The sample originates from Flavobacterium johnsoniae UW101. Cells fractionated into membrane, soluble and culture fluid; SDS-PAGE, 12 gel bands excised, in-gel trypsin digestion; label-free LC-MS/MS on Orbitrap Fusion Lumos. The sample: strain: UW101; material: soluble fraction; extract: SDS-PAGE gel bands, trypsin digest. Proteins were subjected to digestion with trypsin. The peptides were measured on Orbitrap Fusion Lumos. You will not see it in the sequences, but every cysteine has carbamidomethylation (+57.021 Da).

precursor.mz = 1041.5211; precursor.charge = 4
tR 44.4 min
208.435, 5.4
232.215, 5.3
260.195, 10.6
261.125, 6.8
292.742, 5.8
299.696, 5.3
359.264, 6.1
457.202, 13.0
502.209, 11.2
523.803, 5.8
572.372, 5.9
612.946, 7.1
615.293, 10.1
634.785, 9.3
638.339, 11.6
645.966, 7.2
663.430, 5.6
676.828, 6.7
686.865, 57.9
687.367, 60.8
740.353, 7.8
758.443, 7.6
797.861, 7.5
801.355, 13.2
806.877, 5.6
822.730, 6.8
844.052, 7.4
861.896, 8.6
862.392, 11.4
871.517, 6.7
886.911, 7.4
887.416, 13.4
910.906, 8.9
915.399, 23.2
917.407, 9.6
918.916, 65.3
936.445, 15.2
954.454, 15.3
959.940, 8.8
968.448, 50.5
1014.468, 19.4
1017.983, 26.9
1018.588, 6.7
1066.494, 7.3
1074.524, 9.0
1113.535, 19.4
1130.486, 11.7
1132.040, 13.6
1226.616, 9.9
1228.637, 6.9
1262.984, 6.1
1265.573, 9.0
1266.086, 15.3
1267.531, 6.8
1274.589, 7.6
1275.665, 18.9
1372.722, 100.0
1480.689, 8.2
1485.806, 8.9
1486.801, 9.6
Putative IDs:
1. M[+15.9949]LGFLHNDGEHLVDQNVVLDNSTIIPPCFIGENVVLK, very strong
PTMs: oxidation on M1 | Calculated mass: 4162.0867 Da | Matched intensity: 69% | Source protein: Nucleotidyl transferase (Fjoh_1064, A5FL23) | Organism: Flavobacterium johnsoniae | Observed mass: 4162.055 Da | Stretches of unproven order: M1-L2, G3-E10, H11-V13, N21-I24, P27-C28, G31-E32, N33-V34, L36-K37
Peak annotations: y12 = 1372.722, b16++ = 918.916, y12++ isotope = 687.367, y12++ = 686.865, b17++ = 968.448, b18++ = 1017.983, y11 = 1275.665, b20++ = 1132.040, VDQN internal = 457.202, b10 = 1130.486, y11++ = 638.339, b15++ isotope = 862.392, PPCF internal = 502.209, y2 = 260.195, PPCFI internal = 615.293, y13 isotope = 1486.801, b19++ = 1074.524, y13 = 1485.806, b17-NH3++ = 959.940, b15++ = 861.896, b13++ = 740.353, y7 = 758.443, b23-NH3++ = 1274.589, b14++ = 797.861, b10-CH4SO = 1066.494, b17+++ = 645.966, b16+++ = 612.946, b2 = 261.125, y9 = 1018.588, y8 = 871.517, y3 = 359.264, y5 = 572.372